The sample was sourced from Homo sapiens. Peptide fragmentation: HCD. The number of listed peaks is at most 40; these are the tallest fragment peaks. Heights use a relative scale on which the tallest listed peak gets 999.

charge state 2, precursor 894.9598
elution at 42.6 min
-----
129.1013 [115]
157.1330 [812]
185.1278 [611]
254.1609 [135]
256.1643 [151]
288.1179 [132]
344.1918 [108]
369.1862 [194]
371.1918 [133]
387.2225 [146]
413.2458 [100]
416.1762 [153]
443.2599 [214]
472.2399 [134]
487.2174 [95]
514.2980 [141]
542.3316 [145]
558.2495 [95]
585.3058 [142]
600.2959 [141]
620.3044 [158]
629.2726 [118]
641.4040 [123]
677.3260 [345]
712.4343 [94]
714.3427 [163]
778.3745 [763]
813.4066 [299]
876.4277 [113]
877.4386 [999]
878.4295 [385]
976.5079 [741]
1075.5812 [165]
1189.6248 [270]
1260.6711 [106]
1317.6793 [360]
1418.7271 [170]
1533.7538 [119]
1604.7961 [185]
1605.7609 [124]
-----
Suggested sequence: AIADTGANVVVTGGKVADM, 99%
Modified residues: none
Molecular formula: C75H129N21O27S
Theoretical neutral mass: 1787.9087 Da
Protein: T-complex protein 1 subunit theta (CCT8, P50990)
Location: 282-300
Organism: Homo sapiens
Residues whose order the peaks leave open: A1-I2, G14-M19
Peak annotations: 157.1330 (a2); 185.1278 (b2); 256.1643 (b3); 288.1179 (int(ADT)); 344.1918 (int(TGGK)); 371.1918 (b4); 472.2399 (b5); 600.2959 (b7); 620.3044 (y6); 677.3260 (y7); 714.3427 (b8); 778.3745 (y8); 813.4066 (b9); 877.4386 (y9); 976.5079 (y10); 1075.5812 (y11); 1189.6248 (y12); 1260.6711 (y13); 1317.6793 (y14); 1418.7271 (y15); 1533.7538 (y16); 1604.7961 (y17)